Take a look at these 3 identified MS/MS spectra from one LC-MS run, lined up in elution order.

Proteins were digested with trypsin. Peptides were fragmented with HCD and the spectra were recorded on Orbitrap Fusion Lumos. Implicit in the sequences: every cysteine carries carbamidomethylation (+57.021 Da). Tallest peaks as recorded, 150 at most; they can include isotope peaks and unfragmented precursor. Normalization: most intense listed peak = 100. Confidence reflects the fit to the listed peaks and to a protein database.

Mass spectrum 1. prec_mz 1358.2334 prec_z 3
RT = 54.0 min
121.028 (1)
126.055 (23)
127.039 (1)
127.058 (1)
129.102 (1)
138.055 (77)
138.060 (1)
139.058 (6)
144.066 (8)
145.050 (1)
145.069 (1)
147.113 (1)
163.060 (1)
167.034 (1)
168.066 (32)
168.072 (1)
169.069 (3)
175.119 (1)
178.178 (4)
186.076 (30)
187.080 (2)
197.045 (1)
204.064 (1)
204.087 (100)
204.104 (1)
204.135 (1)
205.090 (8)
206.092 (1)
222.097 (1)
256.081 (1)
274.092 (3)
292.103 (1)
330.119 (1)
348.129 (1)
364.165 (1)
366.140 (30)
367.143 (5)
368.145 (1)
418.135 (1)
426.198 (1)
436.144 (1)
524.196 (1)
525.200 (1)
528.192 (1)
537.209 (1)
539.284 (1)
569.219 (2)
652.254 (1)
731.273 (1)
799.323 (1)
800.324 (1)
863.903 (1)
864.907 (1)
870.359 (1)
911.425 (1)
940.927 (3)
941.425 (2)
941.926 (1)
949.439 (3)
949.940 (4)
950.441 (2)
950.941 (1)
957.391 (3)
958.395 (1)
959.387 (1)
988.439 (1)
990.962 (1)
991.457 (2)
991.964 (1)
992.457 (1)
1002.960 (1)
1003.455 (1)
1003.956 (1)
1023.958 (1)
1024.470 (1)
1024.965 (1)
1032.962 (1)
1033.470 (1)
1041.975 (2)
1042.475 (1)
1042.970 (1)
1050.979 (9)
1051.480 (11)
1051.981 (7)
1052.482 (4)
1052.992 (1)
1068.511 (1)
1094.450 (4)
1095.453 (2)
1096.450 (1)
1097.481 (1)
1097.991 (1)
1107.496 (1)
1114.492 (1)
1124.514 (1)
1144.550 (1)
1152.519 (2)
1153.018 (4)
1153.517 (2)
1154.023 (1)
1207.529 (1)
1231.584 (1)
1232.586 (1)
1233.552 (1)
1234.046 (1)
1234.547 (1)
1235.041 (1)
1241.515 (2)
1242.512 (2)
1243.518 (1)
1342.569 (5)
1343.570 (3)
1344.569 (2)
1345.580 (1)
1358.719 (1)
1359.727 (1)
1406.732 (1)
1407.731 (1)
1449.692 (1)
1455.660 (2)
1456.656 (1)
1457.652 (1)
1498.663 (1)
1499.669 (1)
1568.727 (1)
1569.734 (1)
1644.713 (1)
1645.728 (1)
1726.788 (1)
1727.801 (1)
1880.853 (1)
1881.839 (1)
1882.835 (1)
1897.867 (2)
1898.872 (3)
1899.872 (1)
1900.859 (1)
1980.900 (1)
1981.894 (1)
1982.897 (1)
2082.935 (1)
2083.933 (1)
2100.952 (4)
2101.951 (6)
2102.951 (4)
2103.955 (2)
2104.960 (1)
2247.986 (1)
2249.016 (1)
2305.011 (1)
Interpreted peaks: 524.20 -> y4 | 870.36 -> y7 +AFQ | 957.39 -> y8 +S | 1094.45 -> y9 +H | 1241.52 -> y10 +F | 1342.57 -> y11 +T | 1455.66 -> y12 +I | 129.10 -> y1-18 | 138.06 -> HexNAc fragment oxonium | 144.07 -> HexNAc fragment oxonium | 168.07 -> HexNAc-2H2O oxonium | 186.08 -> HexNAc-H2O oxonium | 204.09 -> HexNAc oxonium | 366.14 -> HexHexNAc oxonium | 528.19 -> Hex2HexNAc oxonium | 949.44 -> Y0(2+) | 1050.98 -> Y1(2+) | 1152.52 -> Y2(2+) | 1897.87 -> Y0 | 2100.95 -> Y1 | 139.06 -> HexNAc fragment oxonium iso1 | 145.07 -> HexNAc fragment oxonium iso1 | 169.07 -> HexNAc-2H2O oxonium iso1 | 187.08 -> HexNAc-H2O oxonium iso1 | 205.09 -> HexNAc oxonium iso1 | 206.09 -> HexNAc oxonium iso2 | 367.14 -> HexHexNAc oxonium iso1 | 368.15 -> HexHexNAc oxonium iso2 | 525.20 -> y4 iso1 | 949.94 -> Y0(2+) iso1 | 950.44 -> Y0(2+) iso2 | 950.94 -> Y0(2+) iso3 | 958.40 -> y8 iso1 | 1051.48 -> Y1(2+) iso1 | 1051.98 -> Y1(2+) iso2 | 1052.48 -> Y1(2+) iso3 | 1095.45 -> y9 iso1 | 1096.45 -> y9 iso2 | 1153.02 -> Y2(2+) iso1 | 1153.52 -> Y2(2+) iso2 | 1154.02 -> Y2(2+) iso3 | 1242.51 -> y10 iso1 | 1243.52 -> y10 iso2 | 1343.57 -> y11 iso1 | 1344.57 -> y11 iso2 | 1345.58 -> y11 iso3 | 1456.66 -> y12 iso1 | 1457.65 -> y12 iso2 | 1898.87 -> Y0 iso1 | 1899.87 -> Y0 iso2 | 1900.86 -> Y0 iso3 | 2101.95 -> Y1 iso1 | 2102.95 -> Y1 iso2 | 2103.96 -> Y1 iso3
Sequence: GNGTLITFHSAFQCCGK, glycosylated (about 2175 Da of glycan, composition uncertain) (90%)
Observed mass: 4071.678 Da

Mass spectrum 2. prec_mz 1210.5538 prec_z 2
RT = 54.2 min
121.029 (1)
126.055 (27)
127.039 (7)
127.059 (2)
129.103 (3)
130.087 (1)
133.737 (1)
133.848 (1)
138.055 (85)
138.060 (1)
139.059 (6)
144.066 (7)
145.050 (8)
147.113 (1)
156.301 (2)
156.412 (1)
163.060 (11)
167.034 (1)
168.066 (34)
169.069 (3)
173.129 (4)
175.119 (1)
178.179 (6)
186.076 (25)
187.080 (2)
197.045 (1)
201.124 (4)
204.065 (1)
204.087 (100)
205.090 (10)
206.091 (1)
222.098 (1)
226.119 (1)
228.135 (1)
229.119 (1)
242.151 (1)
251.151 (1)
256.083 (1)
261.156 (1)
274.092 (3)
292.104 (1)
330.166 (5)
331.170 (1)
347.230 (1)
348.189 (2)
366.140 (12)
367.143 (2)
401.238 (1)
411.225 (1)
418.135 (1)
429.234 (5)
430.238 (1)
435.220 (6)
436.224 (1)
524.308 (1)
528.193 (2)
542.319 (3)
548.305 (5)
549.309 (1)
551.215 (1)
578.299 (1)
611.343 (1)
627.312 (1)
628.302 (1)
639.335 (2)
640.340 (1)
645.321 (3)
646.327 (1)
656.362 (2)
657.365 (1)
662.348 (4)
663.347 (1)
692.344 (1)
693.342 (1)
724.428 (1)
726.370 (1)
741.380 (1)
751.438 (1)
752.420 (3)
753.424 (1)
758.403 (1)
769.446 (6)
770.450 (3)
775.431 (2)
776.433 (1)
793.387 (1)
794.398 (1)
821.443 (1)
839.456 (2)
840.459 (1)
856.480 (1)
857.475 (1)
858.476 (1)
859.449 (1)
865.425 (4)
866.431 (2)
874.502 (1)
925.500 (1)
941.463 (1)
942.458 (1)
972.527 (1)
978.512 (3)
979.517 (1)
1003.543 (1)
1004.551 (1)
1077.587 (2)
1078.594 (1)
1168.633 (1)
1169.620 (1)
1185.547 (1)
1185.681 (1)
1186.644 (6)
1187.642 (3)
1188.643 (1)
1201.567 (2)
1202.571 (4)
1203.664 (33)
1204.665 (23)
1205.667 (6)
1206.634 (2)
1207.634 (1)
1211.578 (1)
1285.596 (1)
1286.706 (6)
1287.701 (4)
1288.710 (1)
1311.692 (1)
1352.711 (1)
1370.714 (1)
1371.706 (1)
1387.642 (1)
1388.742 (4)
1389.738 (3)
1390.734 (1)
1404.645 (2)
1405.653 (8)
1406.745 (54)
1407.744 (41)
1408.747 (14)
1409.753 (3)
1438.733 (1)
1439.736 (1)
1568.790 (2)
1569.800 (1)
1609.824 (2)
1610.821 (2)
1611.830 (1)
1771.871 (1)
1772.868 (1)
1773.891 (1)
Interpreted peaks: 147.11 -> y1 +K | 261.16 -> y2 +N | 348.19 -> y3 +S | 435.22 -> y4 +S | 548.31 -> y5 +L | 662.35 -> y6 +N | 775.43 -> y7 +L | 874.50 -> y8 +V | 1003.54 -> y9 +E | 201.12 -> b2 +SL | 330.17 -> b3 +E | 429.23 -> b4 +V | 542.32 -> b5 +L | 656.36 -> b6 +N | 769.45 -> b7 +L | 856.48 -> b8 +S | 129.10 -> y1-18 | 645.32 -> y6-17 | 758.40 -> y7-17 | 857.48 -> y8-17 | 411.23 -> b4-18 | 524.31 -> b5-18 | 639.34 -> b6-17 | 752.42 -> b7-17 | 839.46 -> b8-17 | 173.13 -> a2 | 401.24 -> a4 | 138.06 -> HexNAc fragment oxonium | 144.07 -> HexNAc fragment oxonium | 168.07 -> HexNAc-2H2O oxonium | 186.08 -> HexNAc-H2O oxonium | 204.09 -> HexNAc oxonium | 366.14 -> HexHexNAc oxonium | 528.19 -> Hex2HexNAc oxonium | 1203.66 -> Y0 | 1406.75 -> Y1 | 1609.82 -> Y2 | 228.14 -> internal-LN | 229.12 -> internal-EV | 139.06 -> HexNAc fragment oxonium iso1 | 169.07 -> HexNAc-2H2O oxonium iso1 | 187.08 -> HexNAc-H2O oxonium iso1 | 205.09 -> HexNAc oxonium iso1 | 206.09 -> HexNAc oxonium iso2 | 331.17 -> b3 iso1 | 367.14 -> HexHexNAc oxonium iso1 | 430.24 -> b4 iso1 | 436.22 -> y4 iso1 | 549.31 -> y5 iso1 | 640.34 -> b6-17 iso1 | 646.33 -> y6-17 iso1 | 657.37 -> b6 iso1 | 663.35 -> y6 iso1 | 753.42 -> b7-17 iso1 | 770.45 -> b7 iso1 | 776.43 -> y7 iso1 | 840.46 -> b8-17 iso1 | 858.48 -> y8-17 iso1 | 1004.55 -> y9 iso1 | 1204.67 -> Y0 iso1 | 1205.67 -> Y0 iso2 | 1407.74 -> Y1 iso1 | 1408.75 -> Y1 iso2 | 1409.75 -> Y1 iso3 | 1610.82 -> Y2 iso1 | 1611.83 -> Y2 iso2
Sequence: SLEVLNLSSNK plus an N-glycan near 1216 Da; its composition is open (90%)
Observed mass: 2419.093 Da

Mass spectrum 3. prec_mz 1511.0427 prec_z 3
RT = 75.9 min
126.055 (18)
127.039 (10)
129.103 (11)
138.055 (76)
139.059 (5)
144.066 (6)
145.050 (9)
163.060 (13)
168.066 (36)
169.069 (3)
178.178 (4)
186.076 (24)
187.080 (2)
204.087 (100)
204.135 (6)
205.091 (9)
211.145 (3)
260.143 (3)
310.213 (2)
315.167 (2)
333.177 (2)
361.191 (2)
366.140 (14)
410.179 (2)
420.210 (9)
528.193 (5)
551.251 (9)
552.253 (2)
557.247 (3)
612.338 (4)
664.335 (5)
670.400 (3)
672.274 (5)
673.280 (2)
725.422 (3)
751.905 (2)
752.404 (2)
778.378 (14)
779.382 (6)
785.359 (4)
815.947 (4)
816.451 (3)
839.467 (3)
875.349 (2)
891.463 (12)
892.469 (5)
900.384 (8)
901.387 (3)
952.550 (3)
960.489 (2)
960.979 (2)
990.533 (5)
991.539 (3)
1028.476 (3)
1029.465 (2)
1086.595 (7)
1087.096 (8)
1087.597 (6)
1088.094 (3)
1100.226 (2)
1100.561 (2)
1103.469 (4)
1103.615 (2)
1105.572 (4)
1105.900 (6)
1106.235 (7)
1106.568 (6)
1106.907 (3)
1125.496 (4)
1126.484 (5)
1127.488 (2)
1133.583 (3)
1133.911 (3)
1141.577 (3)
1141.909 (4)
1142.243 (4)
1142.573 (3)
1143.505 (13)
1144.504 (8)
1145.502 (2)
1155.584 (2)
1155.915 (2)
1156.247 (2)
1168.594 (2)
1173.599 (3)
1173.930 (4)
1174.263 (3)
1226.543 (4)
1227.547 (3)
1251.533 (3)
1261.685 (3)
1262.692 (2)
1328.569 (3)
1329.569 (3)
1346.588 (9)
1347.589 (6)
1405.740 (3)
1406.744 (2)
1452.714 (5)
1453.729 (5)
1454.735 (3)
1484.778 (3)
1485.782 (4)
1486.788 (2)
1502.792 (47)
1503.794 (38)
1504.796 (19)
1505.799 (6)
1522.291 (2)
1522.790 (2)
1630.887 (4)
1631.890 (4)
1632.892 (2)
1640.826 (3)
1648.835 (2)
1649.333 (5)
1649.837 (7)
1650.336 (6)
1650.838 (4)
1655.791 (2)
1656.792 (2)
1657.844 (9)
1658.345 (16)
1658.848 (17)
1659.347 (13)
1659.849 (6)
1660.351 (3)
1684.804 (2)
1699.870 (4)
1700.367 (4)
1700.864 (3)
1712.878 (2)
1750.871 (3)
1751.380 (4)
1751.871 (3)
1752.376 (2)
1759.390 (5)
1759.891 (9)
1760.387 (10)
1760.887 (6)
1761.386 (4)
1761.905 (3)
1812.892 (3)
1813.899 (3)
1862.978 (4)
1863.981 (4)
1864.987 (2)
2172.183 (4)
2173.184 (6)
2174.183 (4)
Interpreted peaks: 204.14 -> y2 +GK | 333.18 -> y3 +E | 420.21 -> y4 +S | 551.25 -> y5 +M | 664.34 -> y6 +I | 778.38 -> y7 +N | 891.46 -> y8 +I | 990.53 -> y9 +V | 1103.62 -> y10 +L | 1261.69 -> y12 +GT | 1405.74 -> y14 +GS | 1502.79 -> y15 +P | 751.91 -> y15(2+) | 1630.89 -> y16 +K | 815.95 -> y16(2+) | 1862.98 -> y18 +TM | 2172.18 -> y21 +PLV | 1086.60 -> y21(2+) | 410.18 -> b4 | 557.25 -> b5 +F | 672.27 -> b6 +D | 785.36 -> b7 +I | 900.38 -> b8 +D | 1028.48 -> b9 +K | 1143.51 -> b10 +D | 1452.71 -> b13 +PLV | 1684.80 -> b15 +TM | 1812.89 -> b16 +K | 129.10 -> y1-18 | 315.17 -> y3-18 | 1484.78 -> y15-18 | 1125.50 -> b10-18 | 1126.48 -> b10-17 | 138.06 -> HexNAc fragment oxonium | 144.07 -> HexNAc fragment oxonium | 168.07 -> HexNAc-2H2O oxonium | 186.08 -> HexNAc-H2O oxonium | 204.09 -> HexNAc oxonium | 366.14 -> HexHexNAc oxonium | 528.19 -> Hex2HexNAc oxonium | 1105.57 -> Y0(3+) | 1657.84 -> Y0(2+) | 1759.39 -> Y1(2+) | 211.15 -> internal-PL | 260.14 -> internal-MK | 310.21 -> internal-PLV | 361.19 -> internal-TMK | 670.40 -> internal-PLVTMK | 139.06 -> HexNAc fragment oxonium iso1 | 169.07 -> HexNAc-2H2O oxonium iso1 | 187.08 -> HexNAc-H2O oxonium iso1 | 205.09 -> HexNAc oxonium iso1 | 552.25 -> y5 iso1 | 673.28 -> b6 iso1 | 752.40 -> y15(2+) iso1 | 779.38 -> y7 iso1 | 816.45 -> y16(2+) iso1 | 892.47 -> y8 iso1 | 901.39 -> b8 iso1 | 991.54 -> y9 iso1 | 1087.10 -> y21(2+) iso1 | 1087.60 -> y21(2+) iso2 | 1088.09 -> y21(2+) iso3 | 1105.90 -> Y0(3+) iso1 | 1106.24 -> Y0(3+) iso2 | 1106.57 -> Y0(3+) iso3 | 1127.49 -> b10-17 iso1 | 1144.50 -> b10 iso1 | 1145.50 -> b10 iso2 | 1262.69 -> y12 iso1 | 1406.74 -> y14 iso1 | 1453.73 -> b13 iso1 | 1454.74 -> b13 iso2 | 1485.78 -> y15-18 iso1 | 1486.79 -> y15-18 iso2 | 1503.79 -> y15 iso1 | 1504.80 -> y15 iso2 | 1505.80 -> y15 iso3 | 1631.89 -> y16 iso1 | 1632.89 -> y16 iso2 | 1658.35 -> Y0(2+) iso1 | 1658.85 -> Y0(2+) iso2 | 1659.35 -> Y0(2+) iso3 | 1759.89 -> Y1(2+) iso1 | 1760.39 -> Y1(2+) iso2 | 1760.89 -> Y1(2+) iso3 | 1813.90 -> b16 iso1 | 1863.98 -> y18 iso1 | 1864.99 -> y18 iso2 | 2173.18 -> y21 iso1 | 2174.18 -> y21 iso2
Sequence: N[Glycan:HexNAc2Hex5]GTHFDIDKDPLVTMKPGSGTLVINIMSEGK (90%)
Molecular formula: C190H312N40O82S2
Error: +3.3 ppm
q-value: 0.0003
Protein's organism: Mus musculus
Observed mass: 4530.106 Da
Residues the ladder does not order: N1-H4, P11-V13, T14-M15, G18-S19, G20-T21, G30-K31